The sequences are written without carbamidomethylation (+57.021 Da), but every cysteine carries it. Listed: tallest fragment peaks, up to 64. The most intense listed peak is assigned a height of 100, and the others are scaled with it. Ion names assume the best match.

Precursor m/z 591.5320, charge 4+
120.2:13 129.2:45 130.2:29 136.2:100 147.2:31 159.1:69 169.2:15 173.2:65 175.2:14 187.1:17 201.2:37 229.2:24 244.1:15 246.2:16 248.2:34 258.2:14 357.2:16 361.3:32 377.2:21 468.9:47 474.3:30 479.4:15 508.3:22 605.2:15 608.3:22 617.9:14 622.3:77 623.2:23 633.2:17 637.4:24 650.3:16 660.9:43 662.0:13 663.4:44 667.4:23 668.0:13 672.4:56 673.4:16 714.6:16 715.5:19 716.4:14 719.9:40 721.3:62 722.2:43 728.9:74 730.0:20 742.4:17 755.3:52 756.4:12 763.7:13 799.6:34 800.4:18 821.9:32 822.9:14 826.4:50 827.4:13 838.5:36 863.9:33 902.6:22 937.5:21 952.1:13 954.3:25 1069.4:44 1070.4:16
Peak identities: 159.1 imm. W, 175.2 y1, 229.2 y2-NH3, 246.2 y2, 248.2 b2, 361.3 b3, 377.2 y3, 479.4 b8++, 508.3 y4, 605.2 y5-NH3 or y10++, 622.3 y5, 623.2 y5 isotope, 663.4 b17+++ or b12-H2O++, 672.4 b12++, 721.3 y6, 728.9 b13++, 821.9 b14++, 937.5 y16++
Candidates, best first:
1. SCLEHSSRPTSTLWVNMMAR, probability 0.99
Modifications: only the fixed ones | Chemical formula: C98H159N31O31S3 | Theoretical neutral mass: 2362.0980 Da | Error: +0.4 ppm | Matched intensity: 35% | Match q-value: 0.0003 | Observed mass: 2362.099 Da | Residues the ladder does not order: S1-C2, H5-R8, P9-T12

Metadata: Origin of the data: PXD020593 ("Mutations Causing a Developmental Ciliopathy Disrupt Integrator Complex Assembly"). The study covers Drosophila melanogaster and Homo sapiens. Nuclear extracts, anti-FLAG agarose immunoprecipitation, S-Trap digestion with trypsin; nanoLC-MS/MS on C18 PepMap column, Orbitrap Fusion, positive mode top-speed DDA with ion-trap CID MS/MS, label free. Digestion: trypsin. Note that the instrument was Orbitrap Fusion. Expect fragment mass errors of up to 0.5 m/z.